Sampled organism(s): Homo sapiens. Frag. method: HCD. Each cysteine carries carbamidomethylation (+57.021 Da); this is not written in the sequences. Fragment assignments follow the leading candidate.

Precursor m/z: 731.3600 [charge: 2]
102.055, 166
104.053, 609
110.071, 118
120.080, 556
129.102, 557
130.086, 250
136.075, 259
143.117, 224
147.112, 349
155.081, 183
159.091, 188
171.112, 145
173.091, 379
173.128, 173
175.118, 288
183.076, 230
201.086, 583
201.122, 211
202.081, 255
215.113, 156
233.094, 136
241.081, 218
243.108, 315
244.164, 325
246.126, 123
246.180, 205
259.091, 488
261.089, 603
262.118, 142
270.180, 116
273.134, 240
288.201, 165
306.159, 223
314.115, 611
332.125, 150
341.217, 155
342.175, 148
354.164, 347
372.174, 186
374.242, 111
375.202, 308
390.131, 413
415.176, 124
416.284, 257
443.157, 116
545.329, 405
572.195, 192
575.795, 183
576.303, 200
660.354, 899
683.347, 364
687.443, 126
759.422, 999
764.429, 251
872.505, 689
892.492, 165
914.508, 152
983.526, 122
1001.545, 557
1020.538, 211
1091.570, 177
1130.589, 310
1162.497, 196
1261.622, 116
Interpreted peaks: y1+ = 147.112, y2+ = 246.180, y4+ = 416.284, y5+ = 545.329, y6+ = 660.354, y7+ = 759.422, y8+ = 872.505, y9+ = 1001.545, y10+ = 1130.589, y11+ = 1261.622, b2+ = 201.086, b3+ = 332.125, y1-H2O+ = 129.102, y1-NH3+ = 130.086, b2-H2O+ = 183.076, b3-H2O+ = 314.115, b4-H2O+ = 443.157, b5-H2O+ = 572.195, a1+ = 102.055, a2+ = 173.091, int(GL-CO) = 143.117, int(GL) = 171.112, int(ME-CO) = 233.094, int(EE-H2O) = 241.081, int(EE) = 259.091, int(ME) = 261.089, int(GLV) = 270.180, int(EEL-H2O) = 354.164, int(EEL) = 372.174, int(MEE) = 390.131, M immonium = 104.053
Match: EAMEELVDEGLVK (0.99)
Modified residues: none | Calculated monoisotopic mass: 1460.7069 Da | Explained intensity: 62% | Neutral mass: 1460.705 Da | Order not fixed by the main ion series: E1-A2, G10-L11